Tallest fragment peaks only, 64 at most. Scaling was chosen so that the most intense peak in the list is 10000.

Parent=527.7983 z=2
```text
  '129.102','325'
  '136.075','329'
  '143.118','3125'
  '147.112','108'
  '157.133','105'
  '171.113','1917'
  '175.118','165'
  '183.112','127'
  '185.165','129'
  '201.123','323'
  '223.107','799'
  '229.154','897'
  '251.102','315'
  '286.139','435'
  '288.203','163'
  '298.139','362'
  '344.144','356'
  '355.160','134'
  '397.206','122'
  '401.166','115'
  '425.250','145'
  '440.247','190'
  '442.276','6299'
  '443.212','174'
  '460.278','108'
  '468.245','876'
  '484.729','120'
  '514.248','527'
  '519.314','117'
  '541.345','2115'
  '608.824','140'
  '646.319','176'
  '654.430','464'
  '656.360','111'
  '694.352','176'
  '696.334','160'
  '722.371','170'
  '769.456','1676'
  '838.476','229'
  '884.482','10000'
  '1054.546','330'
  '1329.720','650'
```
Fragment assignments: y1 +R = 175.118, y4 +PIG = 442.276, y5 +V = 541.345, y6 +L = 654.430, y7 +S[Formyl] = 769.456, y8 +D = 884.482, b2 +AV = 171.113, b3 +D = 286.139, b4 +S[Formyl] = 401.166, b5 +L = 514.248, y4-NH3 = 425.250, a2 = 143.118, DS[Formyl]L internal = 344.144, VDS[Formyl]L internal = 443.212
Shortlist: {"AVDS[Formyl]LVPIGR": "90%"}
Formula: C46H79N13O15
Calculated mass: 1053.5819 Da
Error: +0.2 ppm
Matched intensity: 78%
Backbone bonds with an ion: 6 of 9
Precursor neutral mass: 1053.582 Da
Order taken from the database: A1-V2, P7-G9

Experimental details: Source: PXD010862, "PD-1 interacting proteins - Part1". Source organism: Mus musculus. The proteins had been digested by trypsin. Data acquired on Orbitrap Fusion Lumos. Processing: isotope clusters collapsed and converted to charge 1; other peaks left as measured.